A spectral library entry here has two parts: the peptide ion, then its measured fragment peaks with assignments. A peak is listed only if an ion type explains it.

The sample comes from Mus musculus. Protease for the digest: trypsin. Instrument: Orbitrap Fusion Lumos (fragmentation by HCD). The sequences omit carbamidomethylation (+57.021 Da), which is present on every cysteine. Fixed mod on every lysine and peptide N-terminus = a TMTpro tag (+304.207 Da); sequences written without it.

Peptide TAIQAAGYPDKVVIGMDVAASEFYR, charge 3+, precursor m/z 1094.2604
175.119 [51] "y1"
305.216 [36] "whole tag"
406.263 [52] "b1"
477.301 [49] "b2"
590.384 [49] "b3"
718.446 [55] "b4"
789.482 [62] "b5"
860.514 [45] "b6"
912.526 [45] "b12(2+)"
942.467 [88] "y8"
995.038 [49] "y15(2+)"
1080.587 [45] "b8"
1101.086 [39] "y17(2+)"
1245.559 [100] "y11"
1358.625 [42] "y12"
ID confidence: very high

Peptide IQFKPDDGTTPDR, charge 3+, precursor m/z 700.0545
101.071 [17] "immonium Q"
120.081 [13] "immonium F"
175.119 [79] "y1"
305.215 [35] "whole tag"
370.174 [20] "y3-NH3"
387.200 [13] "y3"
390.306 [17] "a1"
418.299 [31] "b1"
546.359 [19] "b2"
563.368 [27] "b4(2+)"
646.317 [100] "y6"
726.923 [14] "b7(2+)"
727.424 [16] "b7(2+) 13C"
761.344 [41] "y7"
962.514 [13] "b12(2+)"
963.011 [17] "b12(2+) 13C"
973.421 [38] "y9"
ID confidence: very high

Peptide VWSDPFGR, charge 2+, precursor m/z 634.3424
112.087 [1] "immonium R-NH3"
120.081 [1] "immonium F"
158.093 [2] "y1-NH3"
175.119 [7] "y1"
215.114 [2] "y2-NH3"
217.134 [3] "PF-CO internal"
232.141 [2] "y2"
245.129 [3] "PF internal"
302.150 [2] "PFG internal"
305.215 [4] "whole tag"
362.183 [2] "y3-NH3"
376.288 [4] "a1"
404.283 [13] "b1"
458.252 [4] "y4-H2O"
459.235 [7] "y4-NH3"
476.262 [100] "y4"
590.363 [3] "b2"
677.395 [2] "b3"
774.414 [1] "b4-H2O"
792.422 [33] "b4"
864.401 [4] "y7"
ID confidence: very high

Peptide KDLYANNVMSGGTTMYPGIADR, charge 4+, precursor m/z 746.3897
104.053 [6] "immonium M"
136.076 [10] "immonium Y"
155.082 [3] "PG internal"
175.119 [15] "y1"
229.093 [3] "NN internal"
268.166 [2] "PGI internal"
314.674 [7] "y6(2+)"
361.183 [5] "y3"
426.776 [14] "b2(2+)"
454.231 [2] "PGIAD internal"
474.268 [2] "y4"
483.318 [20] "b3(2+)"
531.289 [9] "y5"
564.850 [32] "b4(2+)"
600.368 [26] "b5(2+)"
611.315 [5] "y6-NH3"
628.342 [52] "y6"
657.390 [45] "b6(2+)"
705.899 [6] "b7-NH3(2+)"
714.411 [100] "b7(2+)"
755.434 [4] "b8-NH3(2+)"
763.946 [43] "b8(2+)"
791.406 [26] "y7"
829.466 [13] "b9(2+)"
852.546 [2] "b2"
864.476 [2] "b10-NH3(2+)"
872.982 [5] "b10(2+)"
892.488 [2] "b11-H2O(2+)"
901.492 [2] "b11(2+)"
922.446 [18] "y8"
930.004 [4] "b12(2+)"
971.518 [2] "b13-H2O(2+)"
1022.047 [3] "b14-H2O(2+)"
1023.494 [13] "y9"
1124.538 [4] "y10"
1181.563 [5] "y11"
1220.579 [3] "y12-H2O"
1238.583 [7] "y12"
1307.605 [5] "y13-H2O"
1325.616 [11] "y13"
1438.648 [3] "y14-H2O"
1456.658 [7] "y14"
ID confidence: very high